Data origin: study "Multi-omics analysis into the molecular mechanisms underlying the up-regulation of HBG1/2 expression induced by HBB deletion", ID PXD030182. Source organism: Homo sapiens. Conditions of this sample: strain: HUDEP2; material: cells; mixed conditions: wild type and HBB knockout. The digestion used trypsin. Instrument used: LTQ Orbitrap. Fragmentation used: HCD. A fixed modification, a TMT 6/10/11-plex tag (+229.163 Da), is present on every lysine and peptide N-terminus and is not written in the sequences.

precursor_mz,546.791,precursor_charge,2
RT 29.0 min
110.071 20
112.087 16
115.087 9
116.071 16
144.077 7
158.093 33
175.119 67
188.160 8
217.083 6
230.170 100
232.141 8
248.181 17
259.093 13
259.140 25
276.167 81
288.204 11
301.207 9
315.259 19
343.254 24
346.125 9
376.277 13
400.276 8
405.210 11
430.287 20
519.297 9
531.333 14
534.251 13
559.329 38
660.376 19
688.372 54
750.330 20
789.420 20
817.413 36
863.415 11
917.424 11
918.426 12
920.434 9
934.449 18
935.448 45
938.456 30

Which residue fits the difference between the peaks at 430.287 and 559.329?
Measured gap 129.042 versus residue mass 129.043: a match to glutamate (E).

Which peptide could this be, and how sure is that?
LSEEETR, probability 0.99

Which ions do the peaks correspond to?
175.119 (y1 +R), 276.167 (y2 +T), 405.210 (y3 +E), 534.251 (y4 +E), 750.330 (y6 +SE), 343.254 (b1 +L), 430.287 (b2 +S), 559.329 (b3 +E), 688.372 (b4 +E), 817.413 (b5 +E), 158.093 (y1-NH3), 259.140 (y2-NH3), 315.259 (a1), 531.333 (a3), 660.376 (a4), 789.420 (a5), 217.083 (int. SE), 259.093 (int. EE), 346.125 (int. SEE), 112.087 (Imm-R-NH3), 230.170 (tag ion)

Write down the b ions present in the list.
b1, b2, b3, b4 and b5.

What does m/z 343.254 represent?
m/z 343.254: b1, the first residue (L), charge 1+.

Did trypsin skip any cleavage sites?
None were missed.